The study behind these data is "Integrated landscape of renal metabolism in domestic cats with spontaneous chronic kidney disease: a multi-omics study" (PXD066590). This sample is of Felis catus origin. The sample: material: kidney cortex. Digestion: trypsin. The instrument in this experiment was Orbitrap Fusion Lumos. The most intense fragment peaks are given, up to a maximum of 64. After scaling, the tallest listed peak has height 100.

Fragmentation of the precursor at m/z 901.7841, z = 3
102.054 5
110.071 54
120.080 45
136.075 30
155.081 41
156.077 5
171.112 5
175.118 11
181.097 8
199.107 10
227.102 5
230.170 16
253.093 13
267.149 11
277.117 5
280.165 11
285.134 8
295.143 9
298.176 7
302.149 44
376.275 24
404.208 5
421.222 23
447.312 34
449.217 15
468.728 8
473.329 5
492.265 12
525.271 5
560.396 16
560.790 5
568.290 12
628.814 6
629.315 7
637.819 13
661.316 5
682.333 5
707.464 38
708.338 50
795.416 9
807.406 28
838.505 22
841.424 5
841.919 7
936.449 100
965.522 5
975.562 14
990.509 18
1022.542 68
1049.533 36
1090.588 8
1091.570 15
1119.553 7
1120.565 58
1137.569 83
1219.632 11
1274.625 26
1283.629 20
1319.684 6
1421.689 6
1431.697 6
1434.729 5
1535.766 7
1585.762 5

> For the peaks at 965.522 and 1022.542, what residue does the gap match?
Gap: 57.020 | Match: glycine (G) | Residue mass: 57.021

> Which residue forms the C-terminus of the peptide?
Arginine, R.

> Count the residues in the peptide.
21 amino acid residues.

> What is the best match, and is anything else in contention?
[TMT6plex]-FDTDVELAYFHNGGILNYMVR
Match confidence: confident

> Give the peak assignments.
102.054  Imm-E
110.071  Imm-H
120.080  Imm-F
136.075  Imm-Y
171.112  internal-GI
175.118  y1
230.170  whole tag
285.134  internal-FH
492.265  b2
568.290  y4
628.814  y11-NH3²⁺
629.315  y11-NH3²⁺ isotope
682.333  y5
708.338  b4
795.416  y6
807.406  b5
936.449  b6
965.522  y8
1022.542  y9
1049.533  b7
1119.553  y10-NH3
1120.565  b8
1283.629  b9

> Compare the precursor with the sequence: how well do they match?
Error in ppm: -2.3 (calculated m/z 901.7861).

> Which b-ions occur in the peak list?
b2, b4, b5, b6, b7, b8 and b9.

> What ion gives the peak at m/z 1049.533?
m/z 1049.533 represents b7, namely the first 7 residues (FDTDVEL), charge 1+.

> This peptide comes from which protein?
Iron-responsive element-binding protein 1 (ACO1, A0ABI7X6T6), residues 898 to 918.